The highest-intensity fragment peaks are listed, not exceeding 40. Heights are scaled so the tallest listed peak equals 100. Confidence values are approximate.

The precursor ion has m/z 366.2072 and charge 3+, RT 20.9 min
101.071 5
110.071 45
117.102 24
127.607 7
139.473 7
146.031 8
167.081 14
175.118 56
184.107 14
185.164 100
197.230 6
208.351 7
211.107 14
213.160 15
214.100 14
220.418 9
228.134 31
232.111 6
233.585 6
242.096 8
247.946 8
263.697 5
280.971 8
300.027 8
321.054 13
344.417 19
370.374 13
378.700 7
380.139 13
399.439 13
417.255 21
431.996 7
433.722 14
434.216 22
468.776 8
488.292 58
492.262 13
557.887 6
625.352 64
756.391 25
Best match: IVQMHANKR
Certainty: 0.99
Elemental formula: C46H81N17O12S
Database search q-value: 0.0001
Source protein: Elongation factor G (fusA, P0A6N0)
Order not fixed by the main ion series: N7-K8
Ion assignments: y(1) +R = 175.118, y(3) +NK = 417.255, y(4) +A = 488.292, y(5) +H = 625.352, y(6) +M = 756.391, y(6) 2+ = 378.700, y(8) 2+ +VQ = 492.262, b(2) +IV = 213.160, y(7)-NH3 2+ = 434.216, a(2) = 185.164, int(VQ) = 228.134, imm Q = 101.071, imm H = 110.071

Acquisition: A multicistronic plasmid carrying several genes relevant to a synthetic cell, forming a partial minimal genome, was expressed in the recombinant PURE cell-free system. Conditions of this sample: material: cell-free expression reaction (PURE system); time: 16 h at 37 °C; extract: tryptic digest. The proteins underwent trypsin digestion. Data were collected on Q Exactive.